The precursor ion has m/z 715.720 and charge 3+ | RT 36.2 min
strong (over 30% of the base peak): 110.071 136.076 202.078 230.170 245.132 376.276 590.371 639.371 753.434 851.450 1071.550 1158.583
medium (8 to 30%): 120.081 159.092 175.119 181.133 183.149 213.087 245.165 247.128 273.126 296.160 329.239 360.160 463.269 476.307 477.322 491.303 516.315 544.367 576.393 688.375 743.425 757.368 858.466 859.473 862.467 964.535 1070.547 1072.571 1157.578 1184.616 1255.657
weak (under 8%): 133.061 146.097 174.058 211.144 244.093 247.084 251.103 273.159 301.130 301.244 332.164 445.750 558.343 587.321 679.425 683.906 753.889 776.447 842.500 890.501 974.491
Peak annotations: 376.28 [y1 +K[TMT6plex]], 491.30 [y2 +D], 590.37 [y3 +V], 753.43 [y4 +Y], 890.50 [y5 +H], 445.75 [y5^2], 753.89 [y11^2], 329.24 [b1 +[TMT6plex]-V], 476.31 [b2 +F], 639.37 [b3 +Y], 851.45 [b5 +PD], 964.54 [b6 +L], 1184.62 [b8 +YG], 1255.66 [b9 +A], 301.24 [a1], 213.09 [PD internal], 301.13 [HY internal], 110.07 [imm. H], 120.08 [imm. F], 136.08 [imm. Y], 230.17 [whole tag]
What it could be:
1. [TMT6plex]-VFYPDLYGAHYVDK[TMT6plex] | 0.99
Modified residues: a TMT 6/10/11-plex tag on the N-terminus and a TMT 6/10/11-plex tag on K14
Chemical formula: C98[13C]8H151N19[15N]2O26
Theoretical neutral mass: 2144.1348 Da
Share of listed intensity explained: 50%
Specificity: one end was not made by the enzyme
Residues whose order the peaks leave open: P4-D5, Y7-G8

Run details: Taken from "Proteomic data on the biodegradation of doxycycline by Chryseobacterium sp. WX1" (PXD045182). The origin of the sample is Chryseobacterium sp. P567. Experimental condition: strain: WX1; material: cells; time: 24 h; medium: doxycycline degradation medium. The digestion used trypsin. Spectra were recorded on Orbitrap Exploris 480 using HCD fragmentation.